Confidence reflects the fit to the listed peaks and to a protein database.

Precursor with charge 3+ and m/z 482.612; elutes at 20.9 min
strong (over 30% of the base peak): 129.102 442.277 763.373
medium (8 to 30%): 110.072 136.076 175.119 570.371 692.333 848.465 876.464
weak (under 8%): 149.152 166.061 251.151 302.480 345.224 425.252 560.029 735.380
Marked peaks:
136.076: imm(Y)
175.119: y1+
345.224: y3+
425.252: y4-NH3+
442.277: y4+
570.371: y5+
692.333: b6+
735.380: a7+
763.373: b7+
848.465: a8+
876.464: b8+
Proposed sequence: YRDSGLAIKPGLR
P(correct): 99%
Alternative assignments: none found
Explained intensity: 62%; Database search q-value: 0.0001; Order not fixed by the main ion series: Y1-L6, G11-L12

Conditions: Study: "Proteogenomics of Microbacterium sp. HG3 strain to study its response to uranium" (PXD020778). The sample originates from Microbacterium sp. Conditions of this sample: strain: HG3. Proteins were proteolysed with trypsin. Instrument = Q Exactive HF.